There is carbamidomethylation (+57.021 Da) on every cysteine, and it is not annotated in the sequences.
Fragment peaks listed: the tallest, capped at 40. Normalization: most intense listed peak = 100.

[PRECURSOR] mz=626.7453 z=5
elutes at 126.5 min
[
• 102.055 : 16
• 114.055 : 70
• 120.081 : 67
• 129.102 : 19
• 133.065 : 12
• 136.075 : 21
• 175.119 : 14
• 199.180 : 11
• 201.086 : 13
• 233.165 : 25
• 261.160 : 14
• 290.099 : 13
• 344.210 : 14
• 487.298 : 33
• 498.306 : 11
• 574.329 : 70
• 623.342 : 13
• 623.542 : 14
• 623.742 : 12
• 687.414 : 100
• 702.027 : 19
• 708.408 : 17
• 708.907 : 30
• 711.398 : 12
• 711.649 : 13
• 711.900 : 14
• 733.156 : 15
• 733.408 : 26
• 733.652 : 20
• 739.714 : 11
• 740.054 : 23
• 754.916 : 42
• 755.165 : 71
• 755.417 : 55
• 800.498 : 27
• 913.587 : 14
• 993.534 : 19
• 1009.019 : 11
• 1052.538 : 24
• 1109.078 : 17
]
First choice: (+42.01)-ASSDIQVKELEKRASGQAFELILSPRSK, 90%
Monoisotopic mass: 3128.6830 Da
Cleavages seen: 7 of 27
Source protein: Stathmin (STMN1, P16949)
Residues: 2-29
Residues whose order the peaks leave open: S3-E20, P25-K28
Peaks accounted for: 102.055: imm E | 114.055: b1 | 120.081: imm F | 129.102: y1-H2O | 201.086: b2 | 290.099: internal-SSD | 344.210: y6 2+ | 487.298: y4 | 574.329: y5 | 623.342: precursor-NH3 5+ | 623.542: precursor-NH3 5+ 13C | 623.742: precursor-NH3 5+ 13C2 | 687.414: y6 | 739.714: b20 3+ | 740.054: b20 3+ 13C | 800.498: y7 | 913.587: y8

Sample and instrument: This sample is of Homo sapiens origin. The proteins underwent trypsin digestion. Fragmentation mode: HCD.